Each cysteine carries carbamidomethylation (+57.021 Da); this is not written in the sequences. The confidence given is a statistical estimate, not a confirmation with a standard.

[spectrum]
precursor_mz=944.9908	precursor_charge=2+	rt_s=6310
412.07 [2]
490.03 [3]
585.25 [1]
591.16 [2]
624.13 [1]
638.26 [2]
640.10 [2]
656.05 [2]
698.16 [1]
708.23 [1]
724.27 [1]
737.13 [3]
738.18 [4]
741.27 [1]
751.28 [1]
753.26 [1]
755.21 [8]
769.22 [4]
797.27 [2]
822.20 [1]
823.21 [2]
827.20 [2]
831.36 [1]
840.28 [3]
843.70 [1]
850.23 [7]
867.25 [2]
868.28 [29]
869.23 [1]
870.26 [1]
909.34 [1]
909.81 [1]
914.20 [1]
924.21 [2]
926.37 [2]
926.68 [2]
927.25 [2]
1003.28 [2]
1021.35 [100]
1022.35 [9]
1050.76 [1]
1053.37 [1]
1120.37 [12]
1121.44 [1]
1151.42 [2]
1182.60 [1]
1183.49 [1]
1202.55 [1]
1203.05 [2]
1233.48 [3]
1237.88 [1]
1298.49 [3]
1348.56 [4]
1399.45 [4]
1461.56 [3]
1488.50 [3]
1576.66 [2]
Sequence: AAGIDLDLVPGEFTPAFR - 50%; AAGLDLDLVPGEFTPAFR - 50%
The I/L forms fit the peaks equally well.
Precursor neutral mass: 1887.967 Da
Matched peaks, assuming the first:
y9 1021.35
b9 868.28
y10 1120.37
b8 769.22
y12 1348.56
b14 1399.45
y6 738.18
y13 1461.56
y11 1233.48
a9 840.28
y4 490.03
b13 1298.49
b7 656.05
y14 1576.66
y5 591.16
b12 1151.42
y7 867.25
b9+i 869.23
y10+i 1121.44

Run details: Sample from Rhizobium cf. leguminosarum. The enzyme used for digestion was trypsin. Which instrument and fragmentation? LTQ Orbitrap Elite and CID. The fragment scans are low resolution (about ±0.5 m/z).